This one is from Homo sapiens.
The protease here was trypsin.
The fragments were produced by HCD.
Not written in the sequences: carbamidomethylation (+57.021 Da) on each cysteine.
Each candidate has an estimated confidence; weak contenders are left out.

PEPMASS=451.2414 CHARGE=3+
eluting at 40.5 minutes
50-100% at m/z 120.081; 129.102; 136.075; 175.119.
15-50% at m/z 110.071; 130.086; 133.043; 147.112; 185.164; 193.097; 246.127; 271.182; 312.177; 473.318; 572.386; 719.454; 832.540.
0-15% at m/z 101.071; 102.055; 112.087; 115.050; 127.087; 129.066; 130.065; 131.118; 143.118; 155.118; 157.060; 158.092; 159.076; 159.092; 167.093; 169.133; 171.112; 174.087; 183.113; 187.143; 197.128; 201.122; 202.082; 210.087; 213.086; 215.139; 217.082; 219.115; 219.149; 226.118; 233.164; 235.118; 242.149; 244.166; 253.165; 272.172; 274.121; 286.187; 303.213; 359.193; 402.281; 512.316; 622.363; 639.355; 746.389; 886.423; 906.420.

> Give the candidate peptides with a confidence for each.
NSGTCLFVAVKR
ID confidence: 0.99

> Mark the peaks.
175.119 = y1 | 303.213 = y2 | 402.281 = y3 | 473.318 = y4 | 572.386 = y5 | 719.454 = y6 | 832.540 = y7 | 202.082 = b2 | 158.092 = y1-NH3 | 286.187 = y2-NH3 | 174.087 = a2 | 112.087 = imm(R-NH3) | 120.081 = imm(F) | 133.043 = imm(C(cam))